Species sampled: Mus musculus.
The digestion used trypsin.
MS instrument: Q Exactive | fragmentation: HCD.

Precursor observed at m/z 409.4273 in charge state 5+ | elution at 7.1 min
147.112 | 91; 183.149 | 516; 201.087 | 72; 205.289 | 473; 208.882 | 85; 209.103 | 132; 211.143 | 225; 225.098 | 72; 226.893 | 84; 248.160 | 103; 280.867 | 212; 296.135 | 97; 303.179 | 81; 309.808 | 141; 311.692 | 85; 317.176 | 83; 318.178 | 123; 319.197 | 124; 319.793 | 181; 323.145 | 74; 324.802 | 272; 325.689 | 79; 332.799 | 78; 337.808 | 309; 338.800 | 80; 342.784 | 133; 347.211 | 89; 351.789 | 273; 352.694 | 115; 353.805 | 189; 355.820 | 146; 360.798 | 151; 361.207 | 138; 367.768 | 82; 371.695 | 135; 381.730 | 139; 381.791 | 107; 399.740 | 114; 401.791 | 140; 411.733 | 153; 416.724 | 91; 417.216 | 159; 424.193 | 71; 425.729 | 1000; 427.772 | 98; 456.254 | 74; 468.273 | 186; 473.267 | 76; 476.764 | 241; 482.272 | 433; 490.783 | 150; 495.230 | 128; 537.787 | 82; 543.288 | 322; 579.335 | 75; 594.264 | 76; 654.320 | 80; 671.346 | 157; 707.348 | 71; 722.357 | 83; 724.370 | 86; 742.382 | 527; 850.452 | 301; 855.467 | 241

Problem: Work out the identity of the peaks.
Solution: y1 +K 147.112 | y2 +T 248.160 | y3 +A 319.197 | y4 +H 456.254 | y5 +S 543.288 | y6 +Q 671.346 | y7 +A 742.382 | y7++ 371.695 | y8 +L 855.467 | y9++ +P 476.764 | y9+++ 318.178 | b5 579.335 | b6++ +A 325.689 | b7++ +A 361.207 | b8 +E 850.452 | b8++ 425.729 | b9++ +I 482.272 | y6-NH3 654.320 | y7-H2O 724.370 | b6-NH3++ 317.176 | b7-NH3++ 352.694 | b8-H2O++ 416.724 | b8-NH3++ 417.216 | b9-H2O++ 473.267 | b10-NH3++ 537.787 | int PL-CO 183.149 | int AE 201.087 | int HA 209.103 | int PL 211.143 | int SH 225.098 | int SHA 296.135 | int GQH 323.145 | int AQSH 424.193

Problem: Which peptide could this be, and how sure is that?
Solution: {"KKGQHAAEIQPLAQSHATK": "secure"}

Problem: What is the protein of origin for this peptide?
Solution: Myoglobin (Mb, P04247), residues 79 to 97.